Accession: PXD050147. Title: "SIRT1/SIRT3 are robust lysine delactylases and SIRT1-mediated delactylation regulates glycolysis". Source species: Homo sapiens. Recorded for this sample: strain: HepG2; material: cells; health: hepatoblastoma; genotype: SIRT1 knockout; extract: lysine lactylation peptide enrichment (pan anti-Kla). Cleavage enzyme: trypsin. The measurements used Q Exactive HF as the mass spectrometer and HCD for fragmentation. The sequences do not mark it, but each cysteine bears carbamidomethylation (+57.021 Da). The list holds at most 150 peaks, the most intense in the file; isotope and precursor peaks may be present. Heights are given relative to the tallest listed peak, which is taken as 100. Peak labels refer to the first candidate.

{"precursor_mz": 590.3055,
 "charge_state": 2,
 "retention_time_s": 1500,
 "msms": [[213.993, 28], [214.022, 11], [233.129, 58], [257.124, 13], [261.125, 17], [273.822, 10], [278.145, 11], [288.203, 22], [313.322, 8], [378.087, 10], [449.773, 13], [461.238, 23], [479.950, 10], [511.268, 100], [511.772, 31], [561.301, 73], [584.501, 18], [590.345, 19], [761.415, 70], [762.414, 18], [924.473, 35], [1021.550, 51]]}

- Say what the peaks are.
  233.129 (PY-28 internal) | 261.125 (PY internal) | 288.203 (y2) | 461.238 (PYK[Lactyl] internal) | 511.268 (y8^2) | 511.772 (y8^2 isotope) | 561.301 (y5) | 761.415 (y6) | 762.414 (y6 isotope) | 924.473 (y7) | 1021.550 (y8)

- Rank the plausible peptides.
  SAPYK[Lactyl]GSEIR (0.90)

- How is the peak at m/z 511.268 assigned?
  For m/z 511.268, the assignment is y8^2: the last 8 residues (PYKGSEIR), charge 2+.

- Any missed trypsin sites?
  Missed cleavages: none.

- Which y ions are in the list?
  y2, y5, y6, y7 and y8.